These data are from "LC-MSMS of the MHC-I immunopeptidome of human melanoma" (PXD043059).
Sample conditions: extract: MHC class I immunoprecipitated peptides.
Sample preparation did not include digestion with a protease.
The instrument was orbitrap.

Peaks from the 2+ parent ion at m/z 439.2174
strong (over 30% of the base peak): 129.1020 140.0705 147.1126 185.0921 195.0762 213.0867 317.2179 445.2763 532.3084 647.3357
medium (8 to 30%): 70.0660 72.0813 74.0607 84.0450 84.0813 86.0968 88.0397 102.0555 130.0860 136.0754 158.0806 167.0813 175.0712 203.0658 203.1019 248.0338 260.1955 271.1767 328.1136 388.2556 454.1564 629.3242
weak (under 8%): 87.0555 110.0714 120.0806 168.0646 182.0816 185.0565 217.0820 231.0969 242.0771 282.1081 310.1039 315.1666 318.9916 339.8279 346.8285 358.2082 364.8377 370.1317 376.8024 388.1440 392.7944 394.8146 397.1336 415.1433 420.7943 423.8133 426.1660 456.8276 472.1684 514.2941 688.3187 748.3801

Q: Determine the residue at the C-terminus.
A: K = lysine.

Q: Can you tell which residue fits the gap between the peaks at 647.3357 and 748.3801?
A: The step is 101.0444; threonine (T) has residue mass 101.0477 and matches it.

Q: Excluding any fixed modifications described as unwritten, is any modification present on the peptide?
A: No, nothing to report.

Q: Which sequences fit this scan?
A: ETDSGAGLK
Reliability: 0.99

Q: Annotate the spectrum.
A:
147.1126	y1
260.1955	y2
317.2179	y3
388.2556	y4
445.2763	y5
532.3084	y6
647.3357	y7
748.3801	y8
231.0969	b2
129.1020	y1-H2O
130.0860	y1-NH3
514.2941	y6-H2O
629.3242	y7-H2O
315.1666	y7-H2O(2+)
213.0867	b2-H2O
328.1136	b3-H2O
415.1433	b4-H2O
472.1684	b5-H2O
102.0555	a1
203.1019	a2
175.0712	int(DS-CO)
185.0565	int(DS-H2O)
203.0658	int(DS)
217.0820	int(TD)
74.0607	Imm-T
84.0450	Imm-E-H2O
84.0813	Imm-K-NH3
86.0968	Imm-L/I
88.0397	Imm-D

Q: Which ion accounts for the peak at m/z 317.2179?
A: The m/z 317.2179 peak is y3, meaning the last 3 residues (GLK), charge 1+.

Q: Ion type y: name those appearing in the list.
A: y1, y2, y3, y4, y5, y6, y7 and y8.

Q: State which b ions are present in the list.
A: b2.